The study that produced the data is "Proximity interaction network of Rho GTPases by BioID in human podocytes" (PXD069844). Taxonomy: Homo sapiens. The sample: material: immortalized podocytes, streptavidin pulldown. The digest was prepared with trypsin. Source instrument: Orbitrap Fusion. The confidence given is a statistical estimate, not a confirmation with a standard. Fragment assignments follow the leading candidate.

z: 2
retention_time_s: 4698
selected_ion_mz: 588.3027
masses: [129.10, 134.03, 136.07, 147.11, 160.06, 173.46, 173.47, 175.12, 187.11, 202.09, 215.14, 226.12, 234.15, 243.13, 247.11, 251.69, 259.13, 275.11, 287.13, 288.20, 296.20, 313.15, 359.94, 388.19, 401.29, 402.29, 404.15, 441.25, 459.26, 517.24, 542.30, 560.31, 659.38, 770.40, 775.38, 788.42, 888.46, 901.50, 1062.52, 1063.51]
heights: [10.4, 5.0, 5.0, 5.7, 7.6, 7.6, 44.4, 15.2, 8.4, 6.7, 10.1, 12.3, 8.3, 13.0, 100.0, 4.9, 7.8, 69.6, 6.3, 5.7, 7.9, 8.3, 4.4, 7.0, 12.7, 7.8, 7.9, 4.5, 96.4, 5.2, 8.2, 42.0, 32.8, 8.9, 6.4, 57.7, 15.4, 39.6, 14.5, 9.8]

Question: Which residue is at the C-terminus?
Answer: Lysine, symbol K.

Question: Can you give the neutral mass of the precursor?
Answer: Using (m/z − 1.00728) × 2, the mass is 1174.591 Da.

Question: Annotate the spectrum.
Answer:
147.11	y1
234.15	y2
459.26	y4
560.31	y5
659.38	y6
788.42	y7
901.50	y8
1062.52	y9
275.11	b2
388.19	b3
517.24	b4
129.10	y1-H2O
441.25	y4-H2O
542.30	y5-H2O
770.40	y7-H2O
247.11	a2
215.14	IE-CO internal
226.12	PQ internal
243.13	IE internal
313.15	PQS internal
404.15	C[Carboxymethyl]IE internal

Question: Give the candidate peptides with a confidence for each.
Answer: LC[Carboxymethyl]IEVTPQSK, 99%

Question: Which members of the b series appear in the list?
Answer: b2, b3 and b4.

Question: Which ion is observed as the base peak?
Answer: m/z 247.11 is a2: the first 2 residues (LC), charge 1+, minus CO.

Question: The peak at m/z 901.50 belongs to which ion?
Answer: The ion y8 gives the peak at m/z 901.50; it corresponds to the last 8 residues (IEVTPQSK), charge 1+.